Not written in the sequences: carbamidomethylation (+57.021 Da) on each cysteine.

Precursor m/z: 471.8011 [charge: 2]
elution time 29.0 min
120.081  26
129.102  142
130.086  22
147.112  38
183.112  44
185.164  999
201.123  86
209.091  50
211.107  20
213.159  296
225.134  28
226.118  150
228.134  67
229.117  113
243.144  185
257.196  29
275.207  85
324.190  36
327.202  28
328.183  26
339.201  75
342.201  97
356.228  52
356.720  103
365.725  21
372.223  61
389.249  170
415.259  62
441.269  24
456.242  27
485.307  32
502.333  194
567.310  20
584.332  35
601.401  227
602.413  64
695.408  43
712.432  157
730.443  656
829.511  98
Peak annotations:
y1: 147.112
y2: 275.207
y3: 389.249
y4: 502.333
y5: 601.401
y6: 730.443
y6++: 365.725
y7: 829.511
y7++: 415.259
b2: 213.159
b3: 342.201
b4: 441.269
y1-H2O: 129.102
y1-NH3: 130.086
y2-H2O: 257.196
y3-NH3: 372.223
y4-NH3: 485.307
y6-H2O: 712.432
y6-H2O++: 356.720
b3-H2O: 324.190
a2: 185.164
internal VE-CO: 201.123
internal VE-H2O: 211.107
internal IN: 228.134
internal VE: 229.117
internal NK: 243.144
internal VIN: 327.202
internal VEV: 328.183
internal INK: 356.228
internal EVIN: 456.242
Candidate: LVEVINKK
P(correct): 99%
Next best: none close
Calculated monoisotopic mass: 941.5910 Da
Error: -3.5 ppm
Share of listed intensity explained: 89%
Cleavages seen: 7 of 7
Taxon: Homo sapiens
Order not fixed by the main ion series: none

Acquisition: Source organism: Homo sapiens. Dissociation method: HCD.